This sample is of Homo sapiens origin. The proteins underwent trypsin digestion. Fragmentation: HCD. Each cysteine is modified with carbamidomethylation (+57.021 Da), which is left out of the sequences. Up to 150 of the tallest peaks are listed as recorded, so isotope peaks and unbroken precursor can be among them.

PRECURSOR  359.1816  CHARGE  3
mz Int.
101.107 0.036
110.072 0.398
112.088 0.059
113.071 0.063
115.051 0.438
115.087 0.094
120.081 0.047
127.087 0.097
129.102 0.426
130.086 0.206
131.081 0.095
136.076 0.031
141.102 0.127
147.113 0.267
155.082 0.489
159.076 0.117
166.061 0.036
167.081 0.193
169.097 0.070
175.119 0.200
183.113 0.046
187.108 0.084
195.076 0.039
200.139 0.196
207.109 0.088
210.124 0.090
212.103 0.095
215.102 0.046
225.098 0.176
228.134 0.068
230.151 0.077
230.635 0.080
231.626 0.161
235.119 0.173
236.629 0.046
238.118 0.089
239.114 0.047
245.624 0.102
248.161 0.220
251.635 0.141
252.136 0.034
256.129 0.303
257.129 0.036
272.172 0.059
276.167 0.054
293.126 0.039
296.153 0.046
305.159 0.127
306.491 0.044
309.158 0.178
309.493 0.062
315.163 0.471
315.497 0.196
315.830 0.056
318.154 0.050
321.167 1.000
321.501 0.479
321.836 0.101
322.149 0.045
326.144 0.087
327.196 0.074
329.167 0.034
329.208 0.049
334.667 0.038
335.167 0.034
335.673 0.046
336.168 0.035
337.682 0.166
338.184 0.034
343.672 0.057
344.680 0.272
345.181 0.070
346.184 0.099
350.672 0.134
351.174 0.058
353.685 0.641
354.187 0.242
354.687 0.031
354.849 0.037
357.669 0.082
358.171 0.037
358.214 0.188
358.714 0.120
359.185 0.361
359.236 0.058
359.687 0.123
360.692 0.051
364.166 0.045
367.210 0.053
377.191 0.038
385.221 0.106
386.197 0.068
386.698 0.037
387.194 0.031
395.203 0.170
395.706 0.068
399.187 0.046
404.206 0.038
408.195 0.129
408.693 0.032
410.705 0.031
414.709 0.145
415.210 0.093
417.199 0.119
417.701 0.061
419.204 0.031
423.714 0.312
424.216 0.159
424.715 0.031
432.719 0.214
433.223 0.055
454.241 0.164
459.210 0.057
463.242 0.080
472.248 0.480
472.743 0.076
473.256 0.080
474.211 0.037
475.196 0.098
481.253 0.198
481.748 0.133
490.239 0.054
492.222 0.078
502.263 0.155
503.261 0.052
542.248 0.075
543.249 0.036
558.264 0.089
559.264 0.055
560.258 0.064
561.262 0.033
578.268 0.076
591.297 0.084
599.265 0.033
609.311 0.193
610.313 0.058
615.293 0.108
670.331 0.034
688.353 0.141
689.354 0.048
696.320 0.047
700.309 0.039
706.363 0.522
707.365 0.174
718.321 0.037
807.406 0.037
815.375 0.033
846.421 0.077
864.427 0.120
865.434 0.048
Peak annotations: 321.167 -> y9^3; 353.685 -> y6^2; 706.363 -> y6; 155.082 -> PG internal; 472.248 -> y4; 321.501 -> y9^3 isotope; 115.051 -> b1; 129.102 -> y1-18; 110.072 -> Imm-H; 423.714 -> y8-18^2; 256.129 -> PGT internal; 344.680 -> y6-18^2; 147.113 -> y1; 354.187 -> y6^2 isotope; 248.161 -> y2; 432.719 -> y8^2; 130.086 -> y1-17; 481.253 -> y9^2; 609.311 -> y5; 225.098 -> HS internal; 707.365 -> y6 isotope; 235.119 -> PH internal; 395.203 -> y7-18^2; 454.241 -> y4-18; 424.216 -> y8-18^2 isotope; 688.353 -> y6-18; 305.159 -> y5^2; 864.427 -> y8; 159.076 -> GT internal; 385.221 -> y3; 321.836 -> y9^3 2nd isotope; 127.087 -> PG-28 internal; 131.081 -> GT-28 internal; 212.103 -> b2; 238.118 -> PGT-18 internal; 326.144 -> SHT internal; 591.297 -> y5-18; 473.256 -> y4 isotope; 230.151 -> y2-18; 846.421 -> y8-18; 345.181 -> y6-18^2 isotope; 395.706 -> y7-18^2 isotope; 560.258 -> PHSHT internal; 610.313 -> y5 isotope; 459.210 -> PHSH internal; 433.223 -> y8^2 isotope; 490.239 -> PGTPH internal; 367.210 -> y3-18; 318.154 -> TPH-18 internal; 689.354 -> y6-18 isotope; 865.434 -> y8 isotope; 239.114 -> HT internal; 236.629 -> y4^2; 296.153 -> y5-18^2; 322.149 -> PHS internal; 404.206 -> y7^2; 807.406 -> y7; 257.129 -> PGT internal isotope; 101.107 -> Imm-K; 336.168 -> TPH internal; 561.262 -> PHSHT internal isotope; 354.687 -> y6^2 2nd isotope; 424.715 -> y8-18^2 2nd isotope
ID: (carb)-APGTPHSHTK 99%
Modifications: carbamylation on the N-terminus
Intensity explained: 60%
Bond coverage: 9 of 9
Source protein: Large ribosomal subunit protein eL18 (RPL18, Q07020)